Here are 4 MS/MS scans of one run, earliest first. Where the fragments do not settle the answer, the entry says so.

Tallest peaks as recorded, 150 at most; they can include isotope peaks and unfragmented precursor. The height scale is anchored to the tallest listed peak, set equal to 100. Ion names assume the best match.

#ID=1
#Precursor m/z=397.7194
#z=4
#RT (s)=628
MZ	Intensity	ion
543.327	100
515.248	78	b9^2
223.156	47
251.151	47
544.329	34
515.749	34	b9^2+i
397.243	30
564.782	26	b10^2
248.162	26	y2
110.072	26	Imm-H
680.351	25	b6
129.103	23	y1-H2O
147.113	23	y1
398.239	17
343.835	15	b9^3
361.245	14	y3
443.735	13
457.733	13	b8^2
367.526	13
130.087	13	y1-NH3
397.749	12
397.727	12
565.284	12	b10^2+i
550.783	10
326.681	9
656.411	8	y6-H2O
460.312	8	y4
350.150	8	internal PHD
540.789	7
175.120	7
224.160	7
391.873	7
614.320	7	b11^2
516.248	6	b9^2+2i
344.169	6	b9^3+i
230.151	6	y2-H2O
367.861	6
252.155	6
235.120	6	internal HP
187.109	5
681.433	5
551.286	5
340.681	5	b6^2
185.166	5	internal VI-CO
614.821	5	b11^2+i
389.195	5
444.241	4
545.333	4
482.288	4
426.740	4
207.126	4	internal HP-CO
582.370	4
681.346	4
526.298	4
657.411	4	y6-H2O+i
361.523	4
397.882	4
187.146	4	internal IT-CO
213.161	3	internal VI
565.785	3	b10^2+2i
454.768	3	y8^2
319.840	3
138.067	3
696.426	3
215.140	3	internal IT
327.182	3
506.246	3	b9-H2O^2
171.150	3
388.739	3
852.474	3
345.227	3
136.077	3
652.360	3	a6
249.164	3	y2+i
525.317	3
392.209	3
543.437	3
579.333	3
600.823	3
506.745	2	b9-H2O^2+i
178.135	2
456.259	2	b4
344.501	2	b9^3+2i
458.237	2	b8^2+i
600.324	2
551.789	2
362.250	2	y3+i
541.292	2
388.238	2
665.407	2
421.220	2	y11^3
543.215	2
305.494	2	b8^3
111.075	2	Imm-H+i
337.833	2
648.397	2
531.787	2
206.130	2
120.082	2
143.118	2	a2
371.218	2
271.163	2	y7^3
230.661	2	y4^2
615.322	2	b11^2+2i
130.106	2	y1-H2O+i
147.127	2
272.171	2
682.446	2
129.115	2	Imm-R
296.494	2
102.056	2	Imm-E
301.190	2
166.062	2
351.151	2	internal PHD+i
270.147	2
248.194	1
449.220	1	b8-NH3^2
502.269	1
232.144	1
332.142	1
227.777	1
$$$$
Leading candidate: GLRESHPHDVVITK (90%)
Modifications: none | Precursor error: -2.8 ppm | Matched intensity: 47% | Precursor neutral mass: 1586.848 Da | Termini: one end was not made by the enzyme

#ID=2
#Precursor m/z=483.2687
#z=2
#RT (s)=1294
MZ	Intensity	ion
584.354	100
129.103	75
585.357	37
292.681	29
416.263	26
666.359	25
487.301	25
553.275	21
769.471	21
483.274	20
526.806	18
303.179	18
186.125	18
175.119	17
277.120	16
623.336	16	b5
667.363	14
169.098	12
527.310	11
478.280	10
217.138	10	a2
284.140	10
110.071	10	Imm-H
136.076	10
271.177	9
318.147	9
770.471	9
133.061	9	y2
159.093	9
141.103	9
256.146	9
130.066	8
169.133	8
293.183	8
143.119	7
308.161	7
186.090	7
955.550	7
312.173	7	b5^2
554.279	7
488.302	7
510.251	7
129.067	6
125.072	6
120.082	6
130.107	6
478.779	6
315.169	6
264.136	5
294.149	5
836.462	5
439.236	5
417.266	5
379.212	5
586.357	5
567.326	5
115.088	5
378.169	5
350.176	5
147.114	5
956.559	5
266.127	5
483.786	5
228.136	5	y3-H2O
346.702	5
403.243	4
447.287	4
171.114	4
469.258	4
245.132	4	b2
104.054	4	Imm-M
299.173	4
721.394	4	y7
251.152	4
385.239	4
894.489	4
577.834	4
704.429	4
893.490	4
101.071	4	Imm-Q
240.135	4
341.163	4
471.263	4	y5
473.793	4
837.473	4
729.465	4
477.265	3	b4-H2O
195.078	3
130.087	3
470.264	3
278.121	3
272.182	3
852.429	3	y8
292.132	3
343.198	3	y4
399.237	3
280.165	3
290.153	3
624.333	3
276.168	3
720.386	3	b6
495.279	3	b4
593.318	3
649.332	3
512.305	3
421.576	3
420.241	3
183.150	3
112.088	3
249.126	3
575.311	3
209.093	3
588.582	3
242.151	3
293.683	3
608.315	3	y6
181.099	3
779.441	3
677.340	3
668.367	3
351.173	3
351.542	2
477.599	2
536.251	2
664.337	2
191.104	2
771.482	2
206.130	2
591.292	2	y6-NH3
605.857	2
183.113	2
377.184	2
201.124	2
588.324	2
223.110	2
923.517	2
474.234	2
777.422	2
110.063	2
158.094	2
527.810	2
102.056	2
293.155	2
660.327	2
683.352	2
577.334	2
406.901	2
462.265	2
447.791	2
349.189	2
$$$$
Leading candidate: IMLHQPLGG (90%)
Modifications: none | Precursor error: +6.6 ppm | Matched intensity: 9% | Precursor neutral mass: 964.523 Da | Termini: one end was not made by the enzyme

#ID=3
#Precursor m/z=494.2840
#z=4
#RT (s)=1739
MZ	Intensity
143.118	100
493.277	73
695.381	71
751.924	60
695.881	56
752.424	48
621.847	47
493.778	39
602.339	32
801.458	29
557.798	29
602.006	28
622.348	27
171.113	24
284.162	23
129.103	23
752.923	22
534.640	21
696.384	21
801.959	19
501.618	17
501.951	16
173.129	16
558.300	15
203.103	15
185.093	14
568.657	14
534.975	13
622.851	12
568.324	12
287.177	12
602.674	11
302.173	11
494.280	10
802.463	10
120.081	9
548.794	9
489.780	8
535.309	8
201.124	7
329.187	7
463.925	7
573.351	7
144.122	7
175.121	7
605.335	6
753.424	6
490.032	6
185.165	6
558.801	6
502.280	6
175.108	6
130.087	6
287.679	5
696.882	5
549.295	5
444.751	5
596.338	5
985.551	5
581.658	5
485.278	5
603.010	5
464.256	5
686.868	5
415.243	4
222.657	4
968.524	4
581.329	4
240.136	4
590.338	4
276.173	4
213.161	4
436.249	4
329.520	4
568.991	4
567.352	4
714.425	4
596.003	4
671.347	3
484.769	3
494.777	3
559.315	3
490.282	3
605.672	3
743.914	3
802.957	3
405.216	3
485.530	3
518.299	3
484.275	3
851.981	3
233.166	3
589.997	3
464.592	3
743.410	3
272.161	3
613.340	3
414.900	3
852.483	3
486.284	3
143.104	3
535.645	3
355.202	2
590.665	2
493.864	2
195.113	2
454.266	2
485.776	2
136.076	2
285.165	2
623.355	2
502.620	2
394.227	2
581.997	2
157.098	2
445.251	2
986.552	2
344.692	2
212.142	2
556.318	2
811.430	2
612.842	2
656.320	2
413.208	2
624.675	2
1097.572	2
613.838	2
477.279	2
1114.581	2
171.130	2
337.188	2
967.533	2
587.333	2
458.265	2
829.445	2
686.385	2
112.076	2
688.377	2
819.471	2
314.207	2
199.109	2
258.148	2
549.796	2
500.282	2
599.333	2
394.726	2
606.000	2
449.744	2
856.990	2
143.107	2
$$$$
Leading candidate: unidentified
Precursor neutral mass: 1973.107 Da

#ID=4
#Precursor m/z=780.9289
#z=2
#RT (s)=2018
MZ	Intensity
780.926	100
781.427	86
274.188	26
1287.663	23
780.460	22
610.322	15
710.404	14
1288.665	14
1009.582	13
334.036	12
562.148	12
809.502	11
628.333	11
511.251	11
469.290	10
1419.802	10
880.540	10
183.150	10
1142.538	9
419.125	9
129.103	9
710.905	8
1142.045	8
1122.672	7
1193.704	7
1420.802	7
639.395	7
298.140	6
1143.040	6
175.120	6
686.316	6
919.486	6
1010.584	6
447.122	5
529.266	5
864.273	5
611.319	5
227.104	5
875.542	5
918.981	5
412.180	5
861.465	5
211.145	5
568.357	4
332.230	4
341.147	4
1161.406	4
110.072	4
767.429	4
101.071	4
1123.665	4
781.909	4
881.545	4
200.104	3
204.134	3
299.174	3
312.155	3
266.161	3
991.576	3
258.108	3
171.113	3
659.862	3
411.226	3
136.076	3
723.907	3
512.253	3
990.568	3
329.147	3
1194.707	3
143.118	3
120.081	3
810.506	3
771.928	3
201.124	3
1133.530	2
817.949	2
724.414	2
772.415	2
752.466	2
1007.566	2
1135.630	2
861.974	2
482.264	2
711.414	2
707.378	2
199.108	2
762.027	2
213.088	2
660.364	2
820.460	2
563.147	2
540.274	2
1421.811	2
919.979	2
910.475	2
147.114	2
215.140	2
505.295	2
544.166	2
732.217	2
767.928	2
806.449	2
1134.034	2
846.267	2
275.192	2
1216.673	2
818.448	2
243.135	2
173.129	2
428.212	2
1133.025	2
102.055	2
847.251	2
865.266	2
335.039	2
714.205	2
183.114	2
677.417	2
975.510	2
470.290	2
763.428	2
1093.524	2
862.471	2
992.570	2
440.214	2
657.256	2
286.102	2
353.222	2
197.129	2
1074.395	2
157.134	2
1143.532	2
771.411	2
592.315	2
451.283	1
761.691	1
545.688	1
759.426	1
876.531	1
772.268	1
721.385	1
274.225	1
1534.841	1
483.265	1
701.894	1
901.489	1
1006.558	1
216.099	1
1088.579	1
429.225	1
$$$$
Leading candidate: none found
Precursor neutral mass: 1559.843 Da

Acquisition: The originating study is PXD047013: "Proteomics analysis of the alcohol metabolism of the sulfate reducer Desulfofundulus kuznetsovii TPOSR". Sample origin: Desulfofundulus sp. TPOSR. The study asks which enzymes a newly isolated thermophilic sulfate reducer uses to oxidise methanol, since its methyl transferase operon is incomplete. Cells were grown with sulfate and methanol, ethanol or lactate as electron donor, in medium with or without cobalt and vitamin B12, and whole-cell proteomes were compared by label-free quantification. Conditions of this sample: strain: TPOSR (DSM 110707); genome: GCF_011393055.1; material: cells; treatment: lactate (20 mM) as electron donor; time: mid-exponential phase. Digestion: trypsin. Spectra from Orbitrap Exploris 480, fragmentation method HCD.